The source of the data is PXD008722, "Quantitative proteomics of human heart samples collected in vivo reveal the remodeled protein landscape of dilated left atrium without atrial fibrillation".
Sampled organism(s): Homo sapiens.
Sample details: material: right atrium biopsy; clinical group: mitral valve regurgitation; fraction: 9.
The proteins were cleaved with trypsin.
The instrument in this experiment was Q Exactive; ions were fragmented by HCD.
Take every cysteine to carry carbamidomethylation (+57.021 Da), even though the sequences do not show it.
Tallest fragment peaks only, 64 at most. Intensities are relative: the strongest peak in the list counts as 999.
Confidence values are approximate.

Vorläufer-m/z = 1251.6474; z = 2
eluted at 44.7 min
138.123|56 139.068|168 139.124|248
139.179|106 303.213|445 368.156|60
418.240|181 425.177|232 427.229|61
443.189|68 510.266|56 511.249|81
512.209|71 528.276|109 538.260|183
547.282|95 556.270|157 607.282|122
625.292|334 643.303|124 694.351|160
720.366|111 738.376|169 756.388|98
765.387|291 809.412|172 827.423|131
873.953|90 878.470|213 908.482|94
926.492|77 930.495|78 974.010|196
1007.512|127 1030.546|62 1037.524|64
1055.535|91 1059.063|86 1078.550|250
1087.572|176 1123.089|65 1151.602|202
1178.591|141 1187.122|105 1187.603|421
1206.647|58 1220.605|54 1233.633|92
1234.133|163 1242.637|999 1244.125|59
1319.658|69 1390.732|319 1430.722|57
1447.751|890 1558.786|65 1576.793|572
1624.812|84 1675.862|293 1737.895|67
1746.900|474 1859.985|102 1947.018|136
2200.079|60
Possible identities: {"EAGAGGLSIAVEGPSKAEIAFEDRK": "99%"}
Chemical formula: C108H176N30O38 | Error: +1.6 ppm | Backbone bonds with an ion: 23 of 24 | Protein match: Filamin-C (FLNC, Q14315) | Location: 2341-2365 | Observed mass: 2501.280 Da | Order not shown by the fragments: P14-S15
Interpreted peaks: y2 (303.213), b5-H2O (368.156), y3 (418.240), b6-H2O (425.177), b6 (443.189), a7 (528.276), b7-H2O (538.260), y4 (547.282), b7 (556.270), b8-H2O (625.292), b8 (643.303), y5 (694.351), b9-H2O (738.376), b9 (756.388), y6 (765.387), b10-H2O (809.412), b10 (827.423), y16(2+) (873.953), y7 (878.470), b11-H2O (908.482), b11 (926.492), y17(2+) (930.495), y18(2+) (974.010), y8 (1007.512), y19(2+) (1030.546), b12-H2O (1037.524), b12 (1055.535), y20(2+) (1059.063), y9 (1078.550), y21(2+) (1087.572), y22(2+) (1123.089), y23(2+) (1151.602), b24(2+) (1178.591), y24(2+) (1187.122), y10 (1206.647), precursor-H2O(2+) (1242.637), y12 (1390.732), y13-NH3 (1430.722), y13 (1447.751), y14-H2O (1558.786), y14 (1576.793), b18 (1624.812), y15 (1675.862), b19 (1737.895), y16 (1746.900), y17 (1859.985), y18 (1947.018), b23 (2200.079)